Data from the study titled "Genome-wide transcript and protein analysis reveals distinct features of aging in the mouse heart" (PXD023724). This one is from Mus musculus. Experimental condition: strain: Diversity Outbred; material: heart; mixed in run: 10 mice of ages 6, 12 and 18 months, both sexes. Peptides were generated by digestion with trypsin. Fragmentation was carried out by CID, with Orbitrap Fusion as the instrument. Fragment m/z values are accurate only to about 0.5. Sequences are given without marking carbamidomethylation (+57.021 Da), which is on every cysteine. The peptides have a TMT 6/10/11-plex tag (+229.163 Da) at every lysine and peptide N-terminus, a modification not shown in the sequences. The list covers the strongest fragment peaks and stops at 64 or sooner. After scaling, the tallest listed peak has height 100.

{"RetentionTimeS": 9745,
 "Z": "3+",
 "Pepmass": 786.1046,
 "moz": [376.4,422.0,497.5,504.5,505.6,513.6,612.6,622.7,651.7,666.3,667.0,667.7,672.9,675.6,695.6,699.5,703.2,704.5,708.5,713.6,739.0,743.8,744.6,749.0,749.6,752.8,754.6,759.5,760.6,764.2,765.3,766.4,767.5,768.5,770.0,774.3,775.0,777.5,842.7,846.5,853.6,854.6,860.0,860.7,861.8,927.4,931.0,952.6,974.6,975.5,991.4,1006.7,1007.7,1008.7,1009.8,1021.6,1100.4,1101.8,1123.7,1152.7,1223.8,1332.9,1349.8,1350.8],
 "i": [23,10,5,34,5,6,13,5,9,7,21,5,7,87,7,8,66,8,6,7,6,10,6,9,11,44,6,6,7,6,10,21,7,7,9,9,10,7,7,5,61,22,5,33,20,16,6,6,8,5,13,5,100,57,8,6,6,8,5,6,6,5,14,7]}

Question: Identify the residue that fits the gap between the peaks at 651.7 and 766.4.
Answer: A residue mass of 115.0, that of aspartate (D), matches the observed gap of 114.7.

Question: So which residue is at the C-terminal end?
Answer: K, lysine.

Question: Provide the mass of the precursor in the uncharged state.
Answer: Result 2355.292 Da; calc: (m/z − 1.00728) × 3.

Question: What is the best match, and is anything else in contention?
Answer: IAVVTFFPENGVSDFQK
Estimated confidence: 0.99

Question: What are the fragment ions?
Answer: 376.4 y1, 504.5 y2, 651.7 y3, 766.4 y4, 853.6 y5, 952.6 y6, 1123.7 y8, 1349.8 y10, 675.6 y10 2+, 749.0 y11 2+, 513.6 b3, 612.6 b4, 713.6 b5, 860.7 b6, 703.2 b11 2+, 752.8 b12 2+, 927.4 b15 2+, 991.4 b16 2+, 695.6 b5-H2O, 842.7 b6-H2O, 743.8 b12-H2O 2+, 1007.7 b7 or y16 2+, 767.5 y4 13C, 854.6 y5 13C, 861.8 b6 13C, 1350.8 y10 13C

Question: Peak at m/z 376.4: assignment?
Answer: Ion: y1. m/z: 376.4. Corresponds to the last residue (K), charge 1+.

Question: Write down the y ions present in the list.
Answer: y1, y2, y3, y4, y5, y6, y8, y10 and y11.

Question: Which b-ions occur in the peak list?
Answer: b3, b4, b5, b6, b11, b12, b15 and b16.

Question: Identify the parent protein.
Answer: Threonine synthase-like 1 (Thnsl1, Q8BH55), residues 401 to 417.